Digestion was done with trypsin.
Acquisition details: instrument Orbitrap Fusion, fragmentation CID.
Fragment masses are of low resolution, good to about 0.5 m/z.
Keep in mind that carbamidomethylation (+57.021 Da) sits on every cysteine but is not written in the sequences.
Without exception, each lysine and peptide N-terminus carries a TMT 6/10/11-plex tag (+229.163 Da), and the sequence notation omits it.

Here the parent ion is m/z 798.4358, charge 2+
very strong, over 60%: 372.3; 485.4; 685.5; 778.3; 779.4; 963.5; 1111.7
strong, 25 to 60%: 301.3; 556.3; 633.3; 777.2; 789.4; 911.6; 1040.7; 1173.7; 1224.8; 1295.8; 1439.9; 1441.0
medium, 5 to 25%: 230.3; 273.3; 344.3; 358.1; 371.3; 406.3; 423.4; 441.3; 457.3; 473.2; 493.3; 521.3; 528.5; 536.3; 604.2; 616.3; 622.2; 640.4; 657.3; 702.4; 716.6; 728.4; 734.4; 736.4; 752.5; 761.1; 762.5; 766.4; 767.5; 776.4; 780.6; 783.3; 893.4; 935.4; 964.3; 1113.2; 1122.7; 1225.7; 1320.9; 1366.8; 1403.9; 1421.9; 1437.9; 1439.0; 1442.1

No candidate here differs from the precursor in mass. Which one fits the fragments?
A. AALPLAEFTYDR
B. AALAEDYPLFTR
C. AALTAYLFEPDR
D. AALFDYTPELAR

B
Matched b and y ion counts: 9 for A, 17 for B, 10 for C and 9 for D.

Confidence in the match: confident, 99%
Fragment assignments:
273.3 a1
301.3 b1
344.3 a2
372.3 b2
406.3 y3-NH3
423.4 y3
457.3 a3
485.4 b3
528.5 a4
536.3 y4
556.3 b4 or y9^2
616.3 y5-NH3
633.3 y5
657.3 a5
685.5 b5
789.4 parent-H2O^2
893.4 y7-H2O
911.6 y7
963.5 b7
964.3 b7 13C
1040.7 y8
1111.7 y9
1173.7 b9
1224.8 y10
1225.7 y10 13C
1295.8 y11
1320.9 b10
1403.9 b11-H2O
1421.9 b11